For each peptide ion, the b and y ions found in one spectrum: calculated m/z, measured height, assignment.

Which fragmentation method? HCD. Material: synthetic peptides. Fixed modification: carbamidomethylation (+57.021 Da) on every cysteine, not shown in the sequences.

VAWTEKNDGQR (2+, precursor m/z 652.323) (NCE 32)
171.113 14 b2
175.119 12 y1
303.178 1 y2
357.192 12 b3
358.192 2 b6++
359.186 6 y6++
360.199 51 y3
423.707 4 y7++
458.240 6 b4
474.231 31 y8++
475.226 7 y4
567.270 100 y9++
587.282 3 b5
589.269 32 y5
602.789 59 y10++
715.377 1 b6
717.364 40 y6
846.406 45 y7
944.447 7 b8
947.454 71 y8
1129.527 1 b10
1133.533 23 y9
1204.571 4 y10

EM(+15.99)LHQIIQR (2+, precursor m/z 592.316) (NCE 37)
175.119 30 y1
277.085 19 b2
303.178 16 y2
390.169 4 b3
397.735 57 y6++
416.262 28 y3
454.277 9 y7++
527.228 4 b4
527.795 3 y8++
529.346 51 y4
655.287 5 b5
657.404 100 y5
768.371 3 b6
794.463 57 y6
881.455 1 b7
907.547 22 y7

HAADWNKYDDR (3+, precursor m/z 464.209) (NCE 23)
175.119 20 y1
209.103 40 b2
290.146 80 y2
395.167 80 b4
405.173 40 y3
498.730 80 y7++
551.241 80 b9++
568.236 100 y4
581.247 20 b5
591.762 60 y9++
608.755 20 b10++
627.281 60 y10++
695.290 40 b6
696.331 20 y5

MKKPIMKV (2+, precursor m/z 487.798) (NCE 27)
118.086 9 y1
246.181 28 y2
260.143 68 b2
358.230 8 y6++
388.238 20 b3
422.278 19 y7++
429.259 92 b7++
587.359 86 y5
598.375 38 b5
715.453 100 y6
729.415 38 b6
843.548 23 y7

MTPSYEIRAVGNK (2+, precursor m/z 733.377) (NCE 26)
147.113 2 y1
233.095 6 b2
318.177 4 y3
417.246 1 y4
617.333 100 y11++
644.384 2 y6
667.857 9 y12++
757.468 2 y7
886.510 3 y8
1049.574 3 y9
1136.606 2 y10
1148.577 3 b10
1233.659 13 y11

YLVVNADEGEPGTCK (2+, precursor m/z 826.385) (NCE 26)
147.113 3 y1
277.155 100 b2
307.143 8 y2
376.223 64 b3
408.191 3 y3
465.213 4 y4
475.292 11 b4
562.265 98 y5
589.243 3 y11++
589.334 4 b5
638.777 5 y12++
660.372 5 b6
688.312 5 y13++
691.308 4 y6
748.329 21 y7
775.398 2 b7
877.372 15 y8
904.441 2 b8
992.399 39 y9
1063.436 32 y10
1090.505 5 b10
1177.479 82 y11
1276.547 59 y12
1345.627 2 b13
1375.616 26 y13

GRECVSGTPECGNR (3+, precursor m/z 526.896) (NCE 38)
175.119 10 y1
214.130 3 b2
252.105 2 b4++
289.162 2 y2
343.172 5 b3
345.155 6 b6++
346.183 16 y3
366.658 45 y6++
424.190 1 b8++
503.203 24 b4
506.214 67 y4
602.271 18 b5
617.253 14 b11++
635.257 56 y5
689.304 15 b6
732.309 100 y6
746.325 30 b7
833.357 2 y7
847.373 16 b8
890.378 7 y8
977.411 4 y9

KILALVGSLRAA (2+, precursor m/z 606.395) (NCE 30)
242.186 15 b2
317.193 3 y3
355.270 15 b3
426.307 14 b4
430.277 3 y4
517.309 8 y5
526.353 6 b10++
539.392 18 b5
561.872 4 b11++
574.331 70 y6
638.460 19 b6
673.399 64 y7
695.481 2 b7
786.483 44 y8
857.520 58 y9
970.604 100 y10
1083.688 26 y11

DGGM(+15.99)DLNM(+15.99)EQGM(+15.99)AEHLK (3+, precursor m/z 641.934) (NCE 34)
147.113 100 y1
173.056 51 b2
230.077 94 b3
260.197 45 y2
377.113 28 b4
397.256 52 y3
401.200 13 y7++
492.139 24 b5
526.298 24 y4
597.336 42 y5
603.268 16 y10++
605.224 9 b6
660.290 14 y11++
719.266 14 b7
744.371 16 y6
774.345 10 y13++
801.392 89 y7
929.451 20 y8
1058.494 15 y9

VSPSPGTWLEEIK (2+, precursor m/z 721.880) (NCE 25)
187.108 4 b2
260.197 2 y2
371.193 3 b4
536.787 29 y9++
580.303 5 y10++
628.830 100 y11++
672.346 15 y12++
817.445 2 y6
975.515 2 y8
1072.567 26 y9
1159.599 4 y10
1256.652 8 y11